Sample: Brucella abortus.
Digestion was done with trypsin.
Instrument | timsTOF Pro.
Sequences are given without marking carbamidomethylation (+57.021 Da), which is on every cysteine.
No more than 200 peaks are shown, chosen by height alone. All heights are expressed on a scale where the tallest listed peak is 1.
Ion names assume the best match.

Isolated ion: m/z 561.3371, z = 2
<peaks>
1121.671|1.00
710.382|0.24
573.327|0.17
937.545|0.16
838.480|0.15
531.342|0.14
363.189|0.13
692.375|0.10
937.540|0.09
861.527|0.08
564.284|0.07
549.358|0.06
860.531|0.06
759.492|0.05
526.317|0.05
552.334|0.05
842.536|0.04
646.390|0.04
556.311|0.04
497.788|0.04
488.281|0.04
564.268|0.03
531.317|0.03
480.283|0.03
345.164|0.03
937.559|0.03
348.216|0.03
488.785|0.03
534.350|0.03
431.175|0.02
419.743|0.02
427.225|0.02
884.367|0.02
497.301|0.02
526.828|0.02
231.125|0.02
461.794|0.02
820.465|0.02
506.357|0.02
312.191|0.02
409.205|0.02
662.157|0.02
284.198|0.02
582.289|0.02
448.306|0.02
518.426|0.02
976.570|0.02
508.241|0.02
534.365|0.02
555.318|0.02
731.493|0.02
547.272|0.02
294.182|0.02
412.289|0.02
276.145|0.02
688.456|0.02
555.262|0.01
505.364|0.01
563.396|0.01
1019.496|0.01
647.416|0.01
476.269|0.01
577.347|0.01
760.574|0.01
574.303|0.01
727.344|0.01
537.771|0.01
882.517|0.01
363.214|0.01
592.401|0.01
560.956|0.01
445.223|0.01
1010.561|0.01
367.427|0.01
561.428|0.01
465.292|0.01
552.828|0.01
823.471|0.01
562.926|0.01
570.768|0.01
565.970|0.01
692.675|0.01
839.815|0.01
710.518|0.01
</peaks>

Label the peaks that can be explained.
363.189 y3 +TDK, 476.269 y4 +L, 573.327 y5 +P, 710.382 y6 +H, 838.480 y7 +K, 419.743 y7(2+), 937.545 y8 +V, 284.198 b3 +ALV, 412.289 b4 +K, 549.358 b5 +H, 759.492 b7 +PL, 860.531 b8 +T, 488.281 b9(2+) +D, 555.318 y5-18, 692.375 y6-18, 820.465 y7-18, 531.342 b5-18, 842.536 b8-18, 731.493 a7, 552.334 p-18(2+), 552.828 p-17(2+), 1121.671 p, 294.182 internal PLT-18, 312.191 internal PLT, 363.214 internal KHP, 488.785 b9(2+) isotope

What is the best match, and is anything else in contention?
ALVKHPLTDK (confidence 99%)

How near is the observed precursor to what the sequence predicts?
Calc. m/z 561.3375, error -0.7 ppm.